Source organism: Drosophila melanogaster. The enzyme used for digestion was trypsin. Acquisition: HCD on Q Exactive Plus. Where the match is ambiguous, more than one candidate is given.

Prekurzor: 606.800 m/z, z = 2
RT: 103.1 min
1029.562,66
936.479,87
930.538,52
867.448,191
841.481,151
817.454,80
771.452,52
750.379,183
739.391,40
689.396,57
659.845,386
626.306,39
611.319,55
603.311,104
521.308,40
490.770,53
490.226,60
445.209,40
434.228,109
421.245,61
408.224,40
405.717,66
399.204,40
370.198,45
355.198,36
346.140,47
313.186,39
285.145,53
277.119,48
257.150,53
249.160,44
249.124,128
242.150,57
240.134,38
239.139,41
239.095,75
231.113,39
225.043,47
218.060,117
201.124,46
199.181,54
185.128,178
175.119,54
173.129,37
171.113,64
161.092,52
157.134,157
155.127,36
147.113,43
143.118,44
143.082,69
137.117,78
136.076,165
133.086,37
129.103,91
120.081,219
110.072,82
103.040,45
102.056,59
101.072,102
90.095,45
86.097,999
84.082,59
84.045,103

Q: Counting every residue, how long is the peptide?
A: A total of 10 residues.

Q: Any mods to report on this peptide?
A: Nope.

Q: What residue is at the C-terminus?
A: R = arginine.

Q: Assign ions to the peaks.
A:
  175.119 y1 +R
  490.226 y4 +EEG
  603.311 y5 +L
  750.379 y6 +F
  936.479 y8 +SV
  277.119 b2 +EF
  346.140 b3-H2O
  445.209 b4-H2O
  102.056 a1
  249.124 a2
  84.045 imm(E-H2O)
  86.097 imm(L/I)
  120.081 imm(F)

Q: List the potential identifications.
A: {"EFSVFLEEGR": "firm"}

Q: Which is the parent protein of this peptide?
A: Abnormal oocyte (ao, Q9VKM4), residues 147 to 156.

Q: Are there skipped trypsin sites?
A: Zero missed sites.

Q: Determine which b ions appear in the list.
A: b2.